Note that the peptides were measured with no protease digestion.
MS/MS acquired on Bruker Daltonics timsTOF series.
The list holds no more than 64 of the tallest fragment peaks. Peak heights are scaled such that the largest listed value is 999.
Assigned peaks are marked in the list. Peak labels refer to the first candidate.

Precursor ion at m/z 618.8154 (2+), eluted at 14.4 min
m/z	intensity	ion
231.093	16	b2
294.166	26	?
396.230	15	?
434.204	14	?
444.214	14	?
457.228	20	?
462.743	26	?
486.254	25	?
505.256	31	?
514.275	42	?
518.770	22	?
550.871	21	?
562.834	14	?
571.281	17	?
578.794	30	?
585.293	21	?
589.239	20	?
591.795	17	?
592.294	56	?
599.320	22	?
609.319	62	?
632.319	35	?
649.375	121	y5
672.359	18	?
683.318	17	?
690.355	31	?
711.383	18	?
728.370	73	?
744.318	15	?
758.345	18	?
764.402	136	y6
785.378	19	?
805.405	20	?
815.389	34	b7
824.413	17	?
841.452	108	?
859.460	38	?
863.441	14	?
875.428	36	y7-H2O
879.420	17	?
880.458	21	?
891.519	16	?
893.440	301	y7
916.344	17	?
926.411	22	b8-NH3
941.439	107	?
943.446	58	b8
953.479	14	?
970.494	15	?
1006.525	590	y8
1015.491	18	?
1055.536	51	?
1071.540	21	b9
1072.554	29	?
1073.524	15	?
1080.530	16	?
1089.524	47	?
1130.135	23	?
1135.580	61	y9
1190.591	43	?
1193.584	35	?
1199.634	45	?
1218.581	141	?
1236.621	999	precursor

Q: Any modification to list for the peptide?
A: No, there is none to report.

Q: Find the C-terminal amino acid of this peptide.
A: That is phenylalanine (F).

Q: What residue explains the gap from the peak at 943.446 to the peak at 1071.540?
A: With a residue mass of 128.095, lysine (K) matches the gap of 128.094.

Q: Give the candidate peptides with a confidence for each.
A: TELEDARQKF
Confidence: 0.99

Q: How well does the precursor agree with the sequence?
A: A theoretical m/z of 618.8146 puts the error at +1.3 ppm.

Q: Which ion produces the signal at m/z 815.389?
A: m/z 815.389, ion b7, the first 7 residues (TELEDAR), charge 1+.

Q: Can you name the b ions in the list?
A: b2, b7, b8 and b9.